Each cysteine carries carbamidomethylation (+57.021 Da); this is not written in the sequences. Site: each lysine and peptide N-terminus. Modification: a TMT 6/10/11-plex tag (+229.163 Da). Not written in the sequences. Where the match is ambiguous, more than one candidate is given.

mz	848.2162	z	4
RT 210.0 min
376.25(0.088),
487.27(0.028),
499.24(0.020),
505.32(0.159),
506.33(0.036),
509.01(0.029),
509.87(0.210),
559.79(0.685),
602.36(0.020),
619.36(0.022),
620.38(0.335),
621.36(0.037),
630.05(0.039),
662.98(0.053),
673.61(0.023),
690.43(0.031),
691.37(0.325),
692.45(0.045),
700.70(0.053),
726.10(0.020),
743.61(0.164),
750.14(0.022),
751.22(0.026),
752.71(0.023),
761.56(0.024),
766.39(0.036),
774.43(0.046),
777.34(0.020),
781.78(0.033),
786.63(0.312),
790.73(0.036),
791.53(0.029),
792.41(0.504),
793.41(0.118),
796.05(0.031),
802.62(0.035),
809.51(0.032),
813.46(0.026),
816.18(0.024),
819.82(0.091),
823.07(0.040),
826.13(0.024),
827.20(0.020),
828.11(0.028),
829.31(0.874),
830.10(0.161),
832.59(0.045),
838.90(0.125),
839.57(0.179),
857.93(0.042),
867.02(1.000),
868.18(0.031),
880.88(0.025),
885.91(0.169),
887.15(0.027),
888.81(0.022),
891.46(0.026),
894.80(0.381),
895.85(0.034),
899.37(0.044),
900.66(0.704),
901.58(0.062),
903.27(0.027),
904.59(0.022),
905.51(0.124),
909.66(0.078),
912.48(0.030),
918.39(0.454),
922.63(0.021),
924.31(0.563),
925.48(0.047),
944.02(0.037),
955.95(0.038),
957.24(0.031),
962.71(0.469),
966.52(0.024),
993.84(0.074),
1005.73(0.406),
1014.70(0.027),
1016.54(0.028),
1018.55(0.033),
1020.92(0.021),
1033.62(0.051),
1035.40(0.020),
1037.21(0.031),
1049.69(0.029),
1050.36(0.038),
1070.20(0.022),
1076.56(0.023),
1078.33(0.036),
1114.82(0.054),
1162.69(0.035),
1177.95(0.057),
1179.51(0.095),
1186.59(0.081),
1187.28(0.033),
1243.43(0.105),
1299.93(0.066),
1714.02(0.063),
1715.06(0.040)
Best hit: SSRPVFDWKDPLVLEEQLTADEK [near certain]
Mods: only the fixed ones
Calculated mass: 3388.8487 Da
Precursor mass error: -3.8 ppm
Protein match: Glutaryl-CoA dehydrogenase, mitochondrial (Gcdh, A6IY64)
Residues: 52-74
Neutral mass: 3388.836 Da
Fragment assignments: 376.25 = y1 | 487.27 = y2-H2O | 505.32 = y2 | 506.33 = y2 iso1 | 509.87 = b7^2 | 602.36 = y3-H2O | 620.38 = y3 | 621.36 = y3 iso1 | 691.37 = y4 | 692.45 = y4 iso1 | 743.61 = y11-H2O^2 or b15^3 | 774.43 = y5-H2O | 786.63 = b16^3 | 792.41 = y5 | 793.41 = y5 iso1 | 829.31 = b17^3 | 838.90 = b10^2 | 867.02 = b18^3 | 900.66 = b19^3 | 905.51 = y6 | 924.31 = b20^3 | 944.02 = b12^2 | 962.71 = b21^3 | 1005.73 = b22^3 | 1016.54 = y7-NH3 | 1018.55 = b7 | 1033.62 = y7 | 1162.69 = y8 | 1179.51 = b16^2 | 1186.59 = b8-H2O or y16^2 | 1243.43 = b17^2 | 1714.02 = y13 | 1715.06 = y13 iso1

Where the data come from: Organism: Rattus norvegicus. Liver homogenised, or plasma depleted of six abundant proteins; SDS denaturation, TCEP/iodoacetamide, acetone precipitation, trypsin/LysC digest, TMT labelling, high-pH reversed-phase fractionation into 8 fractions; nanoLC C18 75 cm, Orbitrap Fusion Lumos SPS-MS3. Sample conditions: strain: Han Wistar (RjHan:WI); time: 12 weeks on diet; diet: CDAA and CSAA animals mixed in one TMT plex. Proteins were cut into peptides with trypsin. How were the spectra acquired? On Orbitrap Fusion Lumos, using CID. Fragments were measured at unit resolution, so match them within 0.5 m/z.